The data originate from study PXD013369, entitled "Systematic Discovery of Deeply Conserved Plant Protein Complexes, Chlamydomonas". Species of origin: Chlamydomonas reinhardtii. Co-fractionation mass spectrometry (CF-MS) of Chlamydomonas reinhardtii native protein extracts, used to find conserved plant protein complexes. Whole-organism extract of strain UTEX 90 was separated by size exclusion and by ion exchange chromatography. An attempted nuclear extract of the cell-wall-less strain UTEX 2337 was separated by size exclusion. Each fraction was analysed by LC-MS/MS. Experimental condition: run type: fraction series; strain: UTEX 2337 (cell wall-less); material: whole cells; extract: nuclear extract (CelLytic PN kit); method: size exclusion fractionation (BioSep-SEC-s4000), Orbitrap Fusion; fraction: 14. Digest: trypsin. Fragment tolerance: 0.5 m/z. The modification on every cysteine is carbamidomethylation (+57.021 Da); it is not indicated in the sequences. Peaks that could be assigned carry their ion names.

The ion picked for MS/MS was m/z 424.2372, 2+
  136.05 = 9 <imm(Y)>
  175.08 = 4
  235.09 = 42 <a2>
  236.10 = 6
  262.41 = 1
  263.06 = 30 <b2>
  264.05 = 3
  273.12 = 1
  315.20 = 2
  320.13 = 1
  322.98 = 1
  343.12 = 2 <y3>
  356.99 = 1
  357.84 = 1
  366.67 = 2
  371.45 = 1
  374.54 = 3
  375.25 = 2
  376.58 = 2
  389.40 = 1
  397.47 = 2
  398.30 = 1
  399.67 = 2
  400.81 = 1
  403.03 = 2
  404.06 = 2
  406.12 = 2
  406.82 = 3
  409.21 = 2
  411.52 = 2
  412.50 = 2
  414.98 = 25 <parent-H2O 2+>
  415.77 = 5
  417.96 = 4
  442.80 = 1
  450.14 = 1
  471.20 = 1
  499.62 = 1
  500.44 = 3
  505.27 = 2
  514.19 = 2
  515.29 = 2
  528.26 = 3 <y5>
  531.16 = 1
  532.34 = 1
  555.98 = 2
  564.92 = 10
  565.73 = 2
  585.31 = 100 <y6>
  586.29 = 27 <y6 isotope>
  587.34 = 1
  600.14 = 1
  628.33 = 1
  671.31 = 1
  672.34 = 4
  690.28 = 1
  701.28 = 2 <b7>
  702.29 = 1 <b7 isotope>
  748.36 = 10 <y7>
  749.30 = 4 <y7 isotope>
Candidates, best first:
- VYGGQPVK	99%
Modified residues: none | Theoretical neutral mass: 846.4600 Da | Precursor error: -0.1 ppm | Matched intensity: 71% | Bond coverage: 5 of 7 | Protein's organism: Chlamydomonas reinhardtii | Measured neutral mass: 846.460 Da